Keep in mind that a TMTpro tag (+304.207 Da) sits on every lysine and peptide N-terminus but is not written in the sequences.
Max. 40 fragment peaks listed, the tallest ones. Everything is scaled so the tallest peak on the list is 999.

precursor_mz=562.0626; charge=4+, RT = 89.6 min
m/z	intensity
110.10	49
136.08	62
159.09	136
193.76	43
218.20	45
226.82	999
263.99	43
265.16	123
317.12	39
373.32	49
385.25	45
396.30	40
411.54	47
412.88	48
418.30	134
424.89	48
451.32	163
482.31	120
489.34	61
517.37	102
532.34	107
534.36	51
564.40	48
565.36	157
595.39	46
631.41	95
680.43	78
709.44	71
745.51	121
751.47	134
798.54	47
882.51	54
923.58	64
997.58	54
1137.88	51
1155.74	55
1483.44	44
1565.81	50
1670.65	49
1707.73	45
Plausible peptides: {"VLYAMNVLGNDWNK": "90%"}
Formula: C90[13C]14H163N21[15N]4O27S | Calculated monoisotopic mass: 2244.2222 Da | Precursor error: -0.4 ppm | Backbone bonds with an ion: 6 of 13 | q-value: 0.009 | Precursor neutral mass: 2244.221 Da
Marked peaks: 451.32 = y1, 565.36 = y2, 159.09 = W immonium, 751.47 = b4, 517.37 = b2, 680.43 = b3, 136.08 = Y immonium, 882.51 = b5, 1565.81 = y11

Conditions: Digest: trypsin. Instrument used: Orbitrap Fusion Lumos.